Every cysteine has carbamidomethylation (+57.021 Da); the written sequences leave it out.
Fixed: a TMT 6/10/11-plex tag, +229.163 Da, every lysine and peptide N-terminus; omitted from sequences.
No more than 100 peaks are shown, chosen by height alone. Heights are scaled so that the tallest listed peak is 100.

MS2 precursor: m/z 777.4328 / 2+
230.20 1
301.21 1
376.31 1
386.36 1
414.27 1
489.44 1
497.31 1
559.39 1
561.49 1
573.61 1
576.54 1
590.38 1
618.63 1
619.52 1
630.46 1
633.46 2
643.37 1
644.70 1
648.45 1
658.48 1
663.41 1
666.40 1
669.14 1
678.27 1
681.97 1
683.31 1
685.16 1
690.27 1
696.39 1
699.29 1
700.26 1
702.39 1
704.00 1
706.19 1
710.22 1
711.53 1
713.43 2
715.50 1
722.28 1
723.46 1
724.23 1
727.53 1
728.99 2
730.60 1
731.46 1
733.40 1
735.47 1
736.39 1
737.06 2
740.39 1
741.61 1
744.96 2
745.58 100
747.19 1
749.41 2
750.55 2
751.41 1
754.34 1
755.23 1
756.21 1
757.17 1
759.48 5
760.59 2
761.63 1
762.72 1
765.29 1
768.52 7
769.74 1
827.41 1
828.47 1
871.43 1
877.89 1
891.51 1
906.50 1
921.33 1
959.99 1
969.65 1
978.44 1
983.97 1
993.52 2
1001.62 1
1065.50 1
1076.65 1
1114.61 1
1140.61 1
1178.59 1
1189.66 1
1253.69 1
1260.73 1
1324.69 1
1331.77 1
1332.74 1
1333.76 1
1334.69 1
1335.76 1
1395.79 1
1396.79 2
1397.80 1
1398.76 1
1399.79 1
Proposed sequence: ALM[Oxidation]SENSSLK (confidence 90%)
Chemical formula: C60[13C]8H118N14[15N]2O22S; Precursor error: -1.7 ppm; Share of listed intensity explained: 5%; Bond coverage: 0 of 9; Protein: Uveal autoantigen with coiled-coil domains and ankyrin repeats (Uaca, Q8CGB3); Location: 845-854; Organism: Mus musculus; Neutral mass: 1552.851 Da; Residues whose order the peaks leave open: A1-K10
Annotation: 749.41 = a5 | 768.52 = prec-H2O(2+)

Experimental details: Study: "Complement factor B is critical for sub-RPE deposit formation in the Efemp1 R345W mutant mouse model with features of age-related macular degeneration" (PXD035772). The sample derives from Mus musculus. Digested with trypsin. Acquired on Orbitrap Fusion Lumos with CID. Fragment m/z values are accurate only to about 0.5.